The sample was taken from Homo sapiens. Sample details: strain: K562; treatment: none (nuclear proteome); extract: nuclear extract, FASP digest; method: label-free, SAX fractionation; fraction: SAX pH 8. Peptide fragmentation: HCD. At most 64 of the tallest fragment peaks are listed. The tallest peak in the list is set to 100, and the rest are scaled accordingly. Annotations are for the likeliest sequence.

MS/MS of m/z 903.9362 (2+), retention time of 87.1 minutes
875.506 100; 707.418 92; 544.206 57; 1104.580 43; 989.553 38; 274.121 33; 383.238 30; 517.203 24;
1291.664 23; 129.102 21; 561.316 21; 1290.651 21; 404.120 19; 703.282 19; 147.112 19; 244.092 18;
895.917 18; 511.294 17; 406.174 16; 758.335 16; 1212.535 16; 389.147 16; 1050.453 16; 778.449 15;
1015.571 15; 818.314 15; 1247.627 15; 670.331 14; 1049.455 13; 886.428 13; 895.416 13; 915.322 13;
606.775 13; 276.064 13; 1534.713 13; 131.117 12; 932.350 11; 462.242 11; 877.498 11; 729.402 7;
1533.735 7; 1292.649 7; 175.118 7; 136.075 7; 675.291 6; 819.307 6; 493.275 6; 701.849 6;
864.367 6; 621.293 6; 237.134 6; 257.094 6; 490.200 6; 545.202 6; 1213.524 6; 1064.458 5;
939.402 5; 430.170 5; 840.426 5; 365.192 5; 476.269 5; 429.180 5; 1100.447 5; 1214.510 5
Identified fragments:
m/z 129.102: y1-H2O
m/z 147.112: y1
m/z 237.134: int HV
m/z 244.092: int DQ
m/z 274.121: b2
m/z 276.064: int C[Carbamidomethyl]D
m/z 365.192: int VQH
m/z 383.238: y3
m/z 389.147: b3
m/z 404.120: int C[Carbamidomethyl]DQ
m/z 430.170: int DQW
m/z 462.242: int PVQH
m/z 493.275: int PAPVQ
m/z 511.294: y4
m/z 517.203: b4
m/z 675.291: a5
m/z 703.282: b5
m/z 707.418: y6
m/z 778.449: y7
m/z 818.314: b6
m/z 875.506: y8
m/z 895.416: precursor-NH3(2+)
m/z 895.917: precursor-NH3(2+) 13C
m/z 915.322: b7-NH3
m/z 932.350: b7
m/z 989.553: y9
m/z 1100.447: b9
m/z 1104.580: y10
m/z 1290.651: y11
m/z 1291.664: y11 13C
m/z 1533.735: y13
Candidates:
- LC[Carbamidomethyl]DQWDNPAPVQHVK - confident
Matched intensity: 65%; Source protein: Structural maintenance of chromosomes flexible hinge domain-containing protein 1 (SMCHD1, A6NHR9); Species: Homo sapiens; Neutral mass: 1805.858 Da